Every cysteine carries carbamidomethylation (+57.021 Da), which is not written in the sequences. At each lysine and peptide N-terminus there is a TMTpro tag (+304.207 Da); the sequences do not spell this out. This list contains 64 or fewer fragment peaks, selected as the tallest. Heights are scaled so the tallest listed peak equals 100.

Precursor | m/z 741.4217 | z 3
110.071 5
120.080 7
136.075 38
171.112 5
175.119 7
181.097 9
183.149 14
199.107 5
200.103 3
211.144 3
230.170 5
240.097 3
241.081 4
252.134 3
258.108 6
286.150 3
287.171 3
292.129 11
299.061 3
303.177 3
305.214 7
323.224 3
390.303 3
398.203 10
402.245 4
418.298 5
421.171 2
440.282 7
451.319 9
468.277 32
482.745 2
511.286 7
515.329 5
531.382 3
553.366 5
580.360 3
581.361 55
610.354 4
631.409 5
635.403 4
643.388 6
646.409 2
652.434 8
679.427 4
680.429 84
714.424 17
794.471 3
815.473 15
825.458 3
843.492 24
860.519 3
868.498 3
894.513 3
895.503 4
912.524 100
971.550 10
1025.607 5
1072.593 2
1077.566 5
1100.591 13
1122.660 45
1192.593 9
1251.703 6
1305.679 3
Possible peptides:
#1 YLVYQEPIPTAQLVQR [99%]
Modifications: only the fixed ones
Calculated monoisotopic mass: 2221.2431 Da
Bonds covered: 15 of 15
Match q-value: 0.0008
Species: Mus musculus
Neutral mass: 2221.243 Da
Termini: one end was not made by the enzyme
Order not fixed by the main ion series: none
Fragment matches:
110.071 5 none
120.080 7 none
136.075 38 Y immonium
171.112 5 internal PT-CO
175.119 7 y1+
181.097 9 internal PT-H2O
183.149 14 internal PI-CO
199.107 5 internal PT
200.103 3 internal AQ
211.144 3 internal PI
230.170 5 none
240.097 3 internal QE-H2O
241.081 4 none
252.134 3 none
258.108 6 internal QE
286.150 3 y2-NH3+
287.171 3 none
292.129 11 internal YQ
299.061 3 none
303.177 3 y2+
305.214 7 whole tag
323.224 3 none
390.303 3 none
398.203 10 internal PTAQ
402.245 4 y3+
418.298 5 none
421.171 2 internal YQE
440.282 7 a1+
451.319 9 none
468.277 32 b1+
482.745 2 none
511.286 7 internal PTAQL
515.329 5 y4+
531.382 3 none
553.366 5 a2+
580.360 3 none
581.361 55 b2+
610.354 4 internal PTAQLV
631.409 5 none
635.403 4 none
643.388 6 y5+
646.409 2 none
652.434 8 a3+
679.427 4 none
680.429 84 b3+
714.424 17 y6+
794.471 3 none
815.473 15 y7+
825.458 3 none
843.492 24 b4+
860.519 3 none
868.498 3 none
894.513 3 y8-H2O+
895.503 4 y8-NH3+
912.524 100 y8+
971.550 10 b5+
1025.607 5 y9+
1072.593 2 a6+
1077.566 5 none
1100.591 13 b6+
1122.660 45 y10+
1192.593 9 none
1251.703 6 y11+
1305.679 3 none

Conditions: The origin of the sample is Mus musculus. The sample: material: chondrocytes; extract: total protein (unenriched); fraction: 10. For digestion, trypsin was used. The data come from Orbitrap Fusion Lumos.